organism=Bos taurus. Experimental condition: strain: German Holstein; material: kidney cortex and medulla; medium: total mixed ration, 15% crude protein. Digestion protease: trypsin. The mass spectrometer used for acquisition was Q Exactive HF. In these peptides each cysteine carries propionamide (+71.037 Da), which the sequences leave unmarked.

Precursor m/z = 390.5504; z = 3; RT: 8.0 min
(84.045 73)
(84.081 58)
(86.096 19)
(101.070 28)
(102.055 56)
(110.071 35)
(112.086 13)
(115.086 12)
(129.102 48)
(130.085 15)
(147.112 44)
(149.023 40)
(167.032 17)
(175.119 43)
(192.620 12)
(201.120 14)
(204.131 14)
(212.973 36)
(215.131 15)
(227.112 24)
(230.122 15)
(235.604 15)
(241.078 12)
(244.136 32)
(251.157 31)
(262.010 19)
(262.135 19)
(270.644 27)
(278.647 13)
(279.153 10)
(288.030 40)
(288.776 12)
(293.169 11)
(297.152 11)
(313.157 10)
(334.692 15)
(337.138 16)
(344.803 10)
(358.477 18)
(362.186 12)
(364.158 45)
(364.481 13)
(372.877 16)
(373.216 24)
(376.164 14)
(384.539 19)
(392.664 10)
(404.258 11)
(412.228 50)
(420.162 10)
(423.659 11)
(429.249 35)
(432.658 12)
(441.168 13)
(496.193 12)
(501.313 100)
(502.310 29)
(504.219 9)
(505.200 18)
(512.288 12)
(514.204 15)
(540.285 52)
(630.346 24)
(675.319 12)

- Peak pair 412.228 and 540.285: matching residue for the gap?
  Spacing 128.057 -> glutamine (Q), residue mass 128.059.

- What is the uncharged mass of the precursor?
  M = (m/z − 1.00728) × 3 = 1168.629 Da.

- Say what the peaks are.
  501.31 y4
84.05 imm(E-H2O)
84.08 imm(K-NH3)
102.06 imm(E)
540.29 b5
412.23 b4
129.10 y1-H2O
147.11 y1
244.14 b2
251.16 y4++
101.07 imm(Q)
270.64 b5++
630.35 y5
227.11 b2-NH3
262.14 b5-NH3++
384.54 parent-H2O+++
130.09 y1-NH3
112.09 imm(R-NH3)
512.29 a5
404.26 y3
297.15 internal PAQ

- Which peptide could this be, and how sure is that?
  SRPAQEPTRK
Conf.: firm, 99%

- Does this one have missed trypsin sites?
  1, C-terminal to R9.

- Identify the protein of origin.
  DnaJ homolog subfamily B member 1 (DNAJB1, Q3MI00), residues 149 to 158.

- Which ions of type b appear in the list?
  b2, b4 and b5.